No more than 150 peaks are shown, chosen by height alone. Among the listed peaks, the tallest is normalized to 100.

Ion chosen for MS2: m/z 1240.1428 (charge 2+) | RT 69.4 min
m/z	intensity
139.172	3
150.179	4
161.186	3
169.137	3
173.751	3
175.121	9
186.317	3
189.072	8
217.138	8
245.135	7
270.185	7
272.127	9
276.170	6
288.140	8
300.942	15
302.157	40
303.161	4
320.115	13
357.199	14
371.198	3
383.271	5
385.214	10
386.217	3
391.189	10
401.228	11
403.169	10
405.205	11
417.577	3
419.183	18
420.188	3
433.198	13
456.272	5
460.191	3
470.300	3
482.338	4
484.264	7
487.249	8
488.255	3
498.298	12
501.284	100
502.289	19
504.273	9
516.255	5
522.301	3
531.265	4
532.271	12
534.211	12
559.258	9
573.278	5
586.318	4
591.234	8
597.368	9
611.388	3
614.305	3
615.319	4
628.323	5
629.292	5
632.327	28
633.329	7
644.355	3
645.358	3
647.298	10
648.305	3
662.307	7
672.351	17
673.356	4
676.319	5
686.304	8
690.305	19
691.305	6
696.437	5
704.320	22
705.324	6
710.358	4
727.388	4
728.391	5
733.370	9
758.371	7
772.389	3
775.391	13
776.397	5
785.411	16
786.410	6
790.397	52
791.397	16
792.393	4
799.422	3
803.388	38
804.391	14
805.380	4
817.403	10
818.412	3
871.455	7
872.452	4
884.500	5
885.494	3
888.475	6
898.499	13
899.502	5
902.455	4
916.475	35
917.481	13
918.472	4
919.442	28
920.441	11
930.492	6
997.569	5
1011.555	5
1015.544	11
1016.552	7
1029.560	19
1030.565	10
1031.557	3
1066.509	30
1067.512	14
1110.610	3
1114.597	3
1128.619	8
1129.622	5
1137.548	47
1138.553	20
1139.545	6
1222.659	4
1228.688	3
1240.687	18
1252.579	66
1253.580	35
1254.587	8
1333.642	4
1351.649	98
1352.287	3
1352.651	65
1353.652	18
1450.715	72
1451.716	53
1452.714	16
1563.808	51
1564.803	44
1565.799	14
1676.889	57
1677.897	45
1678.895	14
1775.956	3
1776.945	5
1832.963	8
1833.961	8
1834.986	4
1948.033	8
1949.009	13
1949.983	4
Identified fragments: 175.121 -> y1, 276.170 -> y2, 501.284 -> y4, 632.327 -> y5, 733.370 -> y6, 790.397 -> y7, 919.442 -> y8, 1066.509 -> y9, 1137.548 -> y10, 1252.579 -> y11, 1351.649 -> y12, 1450.715 -> y13, 1563.808 -> y14, 1676.889 -> y15, 1775.956 -> y16, 888.475 -> y16^2+, 245.135 -> b2, 302.157 -> b3, 433.198 -> b4, 532.271 -> b5, 647.298 -> b6, 704.320 -> b7, 803.388 -> b8, 916.475 -> b9, 1029.560 -> b10, 1128.619 -> b11, 386.217 -> y3-H2O, 772.389 -> y7-H2O, 1333.642 -> y12-H2O, 629.292 -> b6-H2O, 686.304 -> b7-H2O, 1011.555 -> b10-H2O, 1110.610 -> b11-H2O, 217.138 -> a2, 405.205 -> a4, 504.273 -> a5, 676.319 -> a7, 775.391 -> a8, 189.072 -> int. MG, 270.185 -> int. GVL, 272.127 -> int. VDG, 288.140 -> int. GMV, 320.115 -> int. MGM, 371.198 -> int. VDGV, 383.271 -> int. GVLL, 385.214 -> int. DGVL, 403.169 -> int. GMVD, 419.183 -> int. MGMV, 303.161 -> b3 iso1, 420.188 -> int. MGMV iso1, 502.289 -> y4 iso1, 633.329 -> y5 iso1, 648.305 -> b6 iso1, 705.324 -> b7 iso1, 776.397 -> a8 iso1, 791.397 -> y7 iso1, 792.393 -> y7 iso2, 804.391 -> b8 iso1, 917.481 -> b9 iso1, 920.441 -> y8 iso1, 1030.565 -> b10 iso1, 1067.512 -> y9 iso1, 1129.622 -> b11 iso1, 1138.553 -> y10 iso1, 1253.580 -> y11 iso1, 1254.587 -> y11 iso2, 1352.651 -> y12 iso1, 1353.652 -> y12 iso2, 1451.716 -> y13 iso1, 1452.714 -> y13 iso2, 1564.803 -> y14 iso1, 1565.799 -> y14 iso2, 1677.897 -> y15 iso1, 1678.895 -> y15 iso2, 1776.945 -> y16 iso1
Putative peptide: IMGMVDGVLLVVDAFEGTMPQTR
Posterior probability: 99%
Also possible: n/a
PTMs: none
Mass error: +15.7 ppm
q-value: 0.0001
Residues whose order the peaks leave open: I1-M2, P20-Q21

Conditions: Experimental condition: material: bacterial cells; medium: meat simulation medium; time: exponential growth phase. Enzymatic digestion was performed using trypsin. Data were collected with HCD fragmentation on Q Exactive HF-X.